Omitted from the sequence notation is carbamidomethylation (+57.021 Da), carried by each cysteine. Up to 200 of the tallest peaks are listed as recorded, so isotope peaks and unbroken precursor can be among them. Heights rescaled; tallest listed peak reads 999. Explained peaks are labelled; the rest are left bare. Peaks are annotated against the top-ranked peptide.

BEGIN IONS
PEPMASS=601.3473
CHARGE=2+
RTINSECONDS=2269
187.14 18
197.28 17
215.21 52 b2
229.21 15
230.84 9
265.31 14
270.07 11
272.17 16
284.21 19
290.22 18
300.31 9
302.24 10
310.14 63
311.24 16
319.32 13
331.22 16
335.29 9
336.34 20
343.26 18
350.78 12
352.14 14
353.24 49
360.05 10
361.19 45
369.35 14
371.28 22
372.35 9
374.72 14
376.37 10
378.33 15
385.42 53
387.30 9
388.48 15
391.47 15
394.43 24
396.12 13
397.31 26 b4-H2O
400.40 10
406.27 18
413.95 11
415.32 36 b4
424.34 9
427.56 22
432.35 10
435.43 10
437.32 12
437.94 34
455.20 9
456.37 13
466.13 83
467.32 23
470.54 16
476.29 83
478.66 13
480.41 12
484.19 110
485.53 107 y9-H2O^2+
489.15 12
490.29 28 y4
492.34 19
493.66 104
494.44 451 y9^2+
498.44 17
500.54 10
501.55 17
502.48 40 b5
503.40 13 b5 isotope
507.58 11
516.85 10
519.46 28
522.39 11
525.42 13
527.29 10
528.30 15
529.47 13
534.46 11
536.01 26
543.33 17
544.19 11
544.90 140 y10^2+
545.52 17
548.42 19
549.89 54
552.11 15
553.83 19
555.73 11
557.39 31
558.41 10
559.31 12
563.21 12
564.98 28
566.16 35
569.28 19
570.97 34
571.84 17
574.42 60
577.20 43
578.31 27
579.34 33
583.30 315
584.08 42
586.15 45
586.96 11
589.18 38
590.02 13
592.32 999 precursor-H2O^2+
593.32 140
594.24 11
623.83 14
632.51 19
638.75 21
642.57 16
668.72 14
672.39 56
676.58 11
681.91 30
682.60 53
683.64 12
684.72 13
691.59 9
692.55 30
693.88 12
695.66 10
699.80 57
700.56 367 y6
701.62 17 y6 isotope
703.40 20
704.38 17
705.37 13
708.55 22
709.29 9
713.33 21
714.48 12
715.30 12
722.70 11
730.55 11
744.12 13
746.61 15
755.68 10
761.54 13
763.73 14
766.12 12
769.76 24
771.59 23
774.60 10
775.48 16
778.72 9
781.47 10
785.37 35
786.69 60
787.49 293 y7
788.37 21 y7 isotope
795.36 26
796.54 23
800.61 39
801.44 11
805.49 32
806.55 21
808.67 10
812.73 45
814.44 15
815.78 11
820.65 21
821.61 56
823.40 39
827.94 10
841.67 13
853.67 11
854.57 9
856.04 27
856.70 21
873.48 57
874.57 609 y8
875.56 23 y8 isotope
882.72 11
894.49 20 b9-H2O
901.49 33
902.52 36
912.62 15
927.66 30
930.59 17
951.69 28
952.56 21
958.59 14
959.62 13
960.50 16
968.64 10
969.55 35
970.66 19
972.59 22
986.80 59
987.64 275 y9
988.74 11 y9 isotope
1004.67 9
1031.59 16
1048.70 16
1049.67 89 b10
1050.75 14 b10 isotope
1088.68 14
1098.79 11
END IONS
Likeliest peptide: LTISSPLEAHK(+6.02) - near certain, 99%
Mods: a heavy SILAC label on K11 | Formula: C47[13C]6H90N14O17 | Calculated monoisotopic mass: 1200.6810 Da | Mass error: -0.8 ppm | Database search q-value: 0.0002 | Organism: Mus musculus

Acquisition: This one is from Mus musculus. enzyme=trypsin. Acquisition was done on LTQ Orbitrap. MS2 resolution: low (0.5 m/z tolerance).